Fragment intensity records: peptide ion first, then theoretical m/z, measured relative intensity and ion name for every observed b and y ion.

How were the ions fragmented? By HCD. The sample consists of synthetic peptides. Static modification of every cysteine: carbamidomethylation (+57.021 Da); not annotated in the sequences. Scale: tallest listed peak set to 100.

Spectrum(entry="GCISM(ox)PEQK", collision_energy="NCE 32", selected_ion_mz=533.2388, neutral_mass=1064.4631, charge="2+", peaks=[(147.113,5,"y1"),(218.059,100,"b2"),(275.171,12,"y2"),(331.143,7,"b3"),(368.171,1,"y6²⁺"),(404.214,2,"y3"),(418.175,3,"b4"),(424.713,3,"y7²⁺"),(501.267,72,"y4"),(504.728,3,"y8²⁺"),(565.211,2,"b5"),(648.302,12,"y5"),(735.334,80,"y6"),(848.418,47,"y7")])

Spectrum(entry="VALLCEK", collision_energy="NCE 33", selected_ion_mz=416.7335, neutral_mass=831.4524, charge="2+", peaks=[(147.113,9,"y1"),(171.113,60,"b2"),(276.155,22,"y2"),(284.197,5,"b3"),(331.681,3,"y5²⁺"),(436.186,100,"y3"),(549.270,78,"y4"),(662.354,96,"y5"),(733.391,89,"y6")])

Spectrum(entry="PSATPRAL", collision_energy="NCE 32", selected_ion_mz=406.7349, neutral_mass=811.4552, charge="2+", peaks=[(132.102,2,"y1"),(185.092,9,"b2"),(256.129,2,"b3"),(341.188,1,"b7²⁺"),(456.293,17,"y4"),(557.341,10,"y5"),(628.378,36,"y6"),(715.410,100,"y7")])

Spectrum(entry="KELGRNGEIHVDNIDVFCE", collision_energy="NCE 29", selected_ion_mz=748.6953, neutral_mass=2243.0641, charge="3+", peaks=[(148.060,24,"y1"),(258.145,2,"b2"),(308.091,91,"y2"),(371.229,3,"b3"),(455.159,15,"y3"),(567.804,11,"b10²⁺"),(617.339,11,"b11²⁺"),(674.852,14,"b12²⁺"),(731.873,19,"b13²⁺"),(788.416,16,"b14²⁺"),(845.929,100,"b15²⁺"),(884.458,5,"b8"),(895.463,69,"b16²⁺"),(968.997,43,"b17²⁺"),(997.543,4,"b9"),(1049.013,4,"b18²⁺"),(1134.601,3,"b10"),(1233.670,2,"b11")])

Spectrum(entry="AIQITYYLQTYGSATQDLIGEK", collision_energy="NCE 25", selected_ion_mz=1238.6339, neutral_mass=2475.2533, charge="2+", peaks=[(313.187,36,"b3"),(333.177,68,"y3"),(446.261,9,"y4"),(527.319,14,"b5"),(690.382,14,"b6"),(802.430,14,"y7"),(853.445,55,"b7"),(903.478,32,"y8"),(966.529,27,"b8"),(974.515,32,"y9"),(1061.547,36,"y10"),(1094.588,14,"b9"),(1118.569,100,"y11"),(1195.636,18,"b10"),(1281.632,68,"y12"),(1382.680,82,"y13"),(1415.721,9,"b12"),(1510.738,55,"y14"),(1623.822,50,"y15"),(1786.886,41,"y16"),(1949.949,14,"y17")])

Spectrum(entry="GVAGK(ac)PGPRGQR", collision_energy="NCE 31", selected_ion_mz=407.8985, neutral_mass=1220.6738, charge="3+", peaks=[(157.097,10,"b2"),(175.119,3,"y1"),(228.134,2,"b3"),(360.199,1,"y3"),(384.217,23,"y7²⁺"),(469.270,4,"y8²⁺"),(497.781,29,"y9²⁺"),(524.288,2,"b11²⁺"),(533.299,100,"y10²⁺"),(767.427,2,"y7")])

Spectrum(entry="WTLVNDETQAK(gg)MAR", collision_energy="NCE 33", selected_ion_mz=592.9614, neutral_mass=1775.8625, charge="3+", peaks=[(175.119,29,"y1"),(246.156,23,"y2"),(288.134,22,"b2"),(310.171,5,"y4²⁺"),(345.689,8,"y5²⁺"),(377.197,49,"y3"),(401.218,18,"b3"),(460.243,8,"y7²⁺"),(582.277,12,"y9²⁺"),(619.334,57,"y4"),(639.299,14,"y10²⁺"),(688.833,9,"y11²⁺"),(690.372,100,"y5"),(818.430,63,"y6"),(919.478,61,"y7"),(1048.520,19,"y8"),(1163.547,30,"y9"),(1277.590,39,"y10")])

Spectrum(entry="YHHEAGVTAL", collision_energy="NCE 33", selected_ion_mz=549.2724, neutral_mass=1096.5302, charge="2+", peaks=[(132.102,93,"y1"),(203.139,100,"y2"),(301.130,44,"b2"),(304.187,20,"y3"),(319.638,9,"b5²⁺"),(348.148,28,"b6²⁺"),(397.683,44,"b7²⁺"),(438.188,43,"b3"),(448.206,48,"b8²⁺"),(483.725,24,"b9²⁺"),(567.231,31,"b4"),(638.268,37,"b5"),(695.290,91,"b6"),(794.358,99,"b7"),(895.406,24,"b8"),(966.443,19,"b9")])

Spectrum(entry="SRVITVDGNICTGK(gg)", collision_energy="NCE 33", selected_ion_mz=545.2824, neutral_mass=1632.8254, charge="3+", peaks=[(131.081,1,"y1²⁺"),(244.140,6,"b2"),(261.156,58,"y1"),(279.174,8,"b5²⁺"),(318.177,70,"y2"),(343.209,8,"b3"),(386.222,2,"b7²⁺"),(419.225,47,"y3"),(456.293,43,"b4"),(471.754,2,"b9²⁺"),(528.296,10,"b10²⁺"),(557.341,90,"b5"),(579.255,53,"y4"),(656.409,43,"b6"),(687.346,3,"b13²⁺"),(692.340,16,"y5"),(771.436,43,"b7"),(806.383,6,"y6"),(828.457,32,"b8"),(863.404,9,"y7"),(942.500,100,"b9"),(978.431,14,"y8"),(1055.584,12,"b10")])

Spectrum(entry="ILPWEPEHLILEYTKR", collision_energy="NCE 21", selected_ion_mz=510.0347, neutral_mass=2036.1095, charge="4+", peaks=[(227.175,15,"b2"),(501.756,2,"b8²⁺"),(571.970,1,"y13³⁺"),(604.321,100,"y14³⁺"),(642.016,1,"y15³⁺"),(699.891,3,"y11²⁺"),(764.412,3,"y12²⁺"),(857.452,1,"y13²⁺")])

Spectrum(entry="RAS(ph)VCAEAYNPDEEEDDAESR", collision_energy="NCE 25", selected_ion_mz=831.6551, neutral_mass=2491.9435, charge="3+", peaks=[(262.151,7,"y2"),(391.194,3,"y3"),(427.665,10,"b7²⁺"),(462.231,4,"y4"),(463.184,14,"b8²⁺"),(544.715,4,"b9²⁺"),(577.258,8,"y5"),(646.250,100,"y11²⁺"),(650.263,3,"b11²⁺"),(654.243,4,"b5"),(692.285,11,"y6"),(703.271,22,"y12²⁺"),(725.280,8,"b6"),(820.321,4,"y14²⁺"),(821.327,19,"y7"),(854.323,28,"b7"),(925.360,58,"b8"),(950.370,17,"y8"),(1079.412,14,"y9"),(1088.423,33,"b9"),(1194.439,9,"y10"),(1202.466,51,"b10"),(1291.492,65,"y11"),(1405.535,8,"y12")])

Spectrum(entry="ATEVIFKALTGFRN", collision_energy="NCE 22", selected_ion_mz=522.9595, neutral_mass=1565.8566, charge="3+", peaks=[(173.092,26,"b2"),(247.130,2,"y4²⁺"),(297.653,10,"y5²⁺"),(302.135,12,"b3"),(354.195,2,"y6²⁺"),(395.229,1,"b7²⁺"),(401.203,14,"b4"),(430.747,3,"b8²⁺"),(436.230,4,"y3"),(453.761,6,"y8²⁺"),(487.289,3,"b9²⁺"),(493.252,18,"y4"),(514.287,5,"b5"),(527.296,28,"y9²⁺"),(537.813,4,"b10²⁺"),(583.838,63,"y10²⁺"),(594.299,27,"y5"),(633.372,59,"y11²⁺"),(661.356,1,"b6"),(697.893,100,"y12²⁺"),(707.383,4,"y6"),(717.909,2,"b13²⁺"),(748.417,9,"y13²⁺"),(778.421,5,"y7"),(860.488,10,"b8"),(973.572,3,"b9")])